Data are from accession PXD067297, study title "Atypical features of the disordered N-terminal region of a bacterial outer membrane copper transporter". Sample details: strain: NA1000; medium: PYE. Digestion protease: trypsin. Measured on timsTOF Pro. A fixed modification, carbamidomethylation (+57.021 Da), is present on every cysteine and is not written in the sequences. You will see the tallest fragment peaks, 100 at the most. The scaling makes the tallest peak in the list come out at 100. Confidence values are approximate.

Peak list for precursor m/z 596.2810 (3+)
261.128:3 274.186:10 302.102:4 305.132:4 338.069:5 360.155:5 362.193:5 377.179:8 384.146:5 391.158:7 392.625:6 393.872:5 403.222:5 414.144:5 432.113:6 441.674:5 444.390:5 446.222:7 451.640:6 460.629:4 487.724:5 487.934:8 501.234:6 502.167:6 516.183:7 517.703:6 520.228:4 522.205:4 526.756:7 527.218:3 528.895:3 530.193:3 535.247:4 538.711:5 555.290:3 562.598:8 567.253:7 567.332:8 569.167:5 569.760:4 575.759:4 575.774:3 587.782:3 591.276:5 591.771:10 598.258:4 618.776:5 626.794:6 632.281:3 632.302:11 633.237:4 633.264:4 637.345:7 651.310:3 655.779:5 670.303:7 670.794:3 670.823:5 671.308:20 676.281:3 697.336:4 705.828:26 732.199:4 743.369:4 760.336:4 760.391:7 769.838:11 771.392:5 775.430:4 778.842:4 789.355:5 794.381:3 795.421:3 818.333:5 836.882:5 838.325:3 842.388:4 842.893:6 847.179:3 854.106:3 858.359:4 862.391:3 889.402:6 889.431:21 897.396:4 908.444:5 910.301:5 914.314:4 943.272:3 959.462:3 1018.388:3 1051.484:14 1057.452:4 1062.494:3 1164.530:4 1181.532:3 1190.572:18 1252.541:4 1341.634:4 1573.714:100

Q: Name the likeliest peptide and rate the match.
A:
#1 NVYASAEYEKNDEVR	99%

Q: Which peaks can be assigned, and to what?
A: 274.186 y2, 360.155 b3-17, 377.179 b3, 403.222 y3, 501.234 y4-17, 526.756 y8(2+), 535.247 b5, 569.760 b10-17(2+), 591.276 y9(2+), 626.794 y10(2+), 632.302 y5, 670.303 y11(2+), 705.828 y12(2+), 743.369 y6-17, 760.391 y6, 778.842 y13-17(2+), 836.882 y14(2+), 889.431 y7, 1164.530 y9-17, 1181.532 y9, 1252.541 b11-17, 1573.714 y13

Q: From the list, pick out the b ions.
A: b3 and b5.